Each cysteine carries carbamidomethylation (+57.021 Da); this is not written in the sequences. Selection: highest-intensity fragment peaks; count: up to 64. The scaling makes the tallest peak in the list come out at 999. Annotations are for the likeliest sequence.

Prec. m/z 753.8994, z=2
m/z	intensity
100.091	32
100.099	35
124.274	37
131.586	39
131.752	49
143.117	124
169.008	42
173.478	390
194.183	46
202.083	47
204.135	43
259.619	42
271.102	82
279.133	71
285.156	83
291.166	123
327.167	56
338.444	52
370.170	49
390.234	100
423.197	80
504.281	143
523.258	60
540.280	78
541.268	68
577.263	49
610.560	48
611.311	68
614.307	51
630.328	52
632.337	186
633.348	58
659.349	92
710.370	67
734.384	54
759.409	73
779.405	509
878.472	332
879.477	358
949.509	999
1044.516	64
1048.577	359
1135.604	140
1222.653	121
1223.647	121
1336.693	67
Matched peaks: {"204.14": "y2", "291.17": "y3", "390.23": "y4", "504.28": "y5", "632.34": "y6", "779.41": "y7", "878.47": "y8", "949.51": "y9", "1048.58": "y10", "1135.60": "y11", "1222.65": "y12", "1336.69": "y13", "285.16": "b3", "540.28": "b6-H2O", "541.27": "b6-NH3", "611.31": "b7-H2O", "143.12": "a2", "202.08": "int. NS", "879.48": "y8 isotope", "1223.65": "y12 isotope"}
Best match: GINSSVAVFQNVSGK
ID confidence: secure
Precursor mass error: +0.3 ppm | Matched intensity: 70% | Bonds covered: 12 of 14 | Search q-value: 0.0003 | Protein match: Ketol-acid reductoisomerase, mitochondrial (ilv5, B6JVI5) | Measured neutral mass: 1505.784 Da | Order not shown by the fragments: G1-I2, G14-K15

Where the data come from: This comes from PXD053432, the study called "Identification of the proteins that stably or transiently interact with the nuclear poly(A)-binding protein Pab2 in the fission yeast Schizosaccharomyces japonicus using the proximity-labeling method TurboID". The sample material stems from Schizosaccharomyces japonicus. Experimental condition: material: vegetative cells; genotype: Pab2-TurboID fusion; treatment: bait: Pab2-TurboID proximity labeling; extract: streptavidin enrichment of biotinylated proteins. The proteins underwent trypsin digestion. The peptide ions were fragmented by HCD; the mass spectrometer was Orbitrap Fusion.